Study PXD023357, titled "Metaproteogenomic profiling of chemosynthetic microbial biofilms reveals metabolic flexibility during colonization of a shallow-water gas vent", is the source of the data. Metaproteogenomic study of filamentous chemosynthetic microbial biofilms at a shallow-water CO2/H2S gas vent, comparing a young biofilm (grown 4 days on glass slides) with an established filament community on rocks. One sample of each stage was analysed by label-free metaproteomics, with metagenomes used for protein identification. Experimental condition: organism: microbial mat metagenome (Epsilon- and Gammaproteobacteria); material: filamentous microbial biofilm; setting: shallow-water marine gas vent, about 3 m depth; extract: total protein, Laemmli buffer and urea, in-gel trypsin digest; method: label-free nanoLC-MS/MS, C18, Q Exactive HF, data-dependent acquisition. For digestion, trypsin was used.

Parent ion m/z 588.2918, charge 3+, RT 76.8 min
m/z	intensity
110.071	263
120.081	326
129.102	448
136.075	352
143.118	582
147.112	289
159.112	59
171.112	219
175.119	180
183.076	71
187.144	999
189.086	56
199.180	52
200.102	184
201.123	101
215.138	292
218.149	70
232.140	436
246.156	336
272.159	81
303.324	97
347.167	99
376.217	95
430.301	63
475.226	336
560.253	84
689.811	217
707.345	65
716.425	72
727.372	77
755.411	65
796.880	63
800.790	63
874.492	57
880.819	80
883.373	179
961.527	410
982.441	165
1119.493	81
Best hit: GITIATSHVEYETEGR - 0.99
PTMs: none
Precursor mass error: +0.1 ppm
Matched intensity: 37%
Bonds covered: 8 of 15
Observed mass: 1761.854 Da
Order taken from the database: G1-I2, A5-S7, E10-E14
Ions assigned:
- y1, 175.119
- y2, 232.140
- y7, 883.373
- y8, 982.441
- y9, 1119.493
- y9++, 560.253
- y12++, 689.811
- y14++, 796.880
- b2, 171.112
- b3, 272.159
- a2, 143.118
- imm(H), 110.071
- imm(Y), 136.075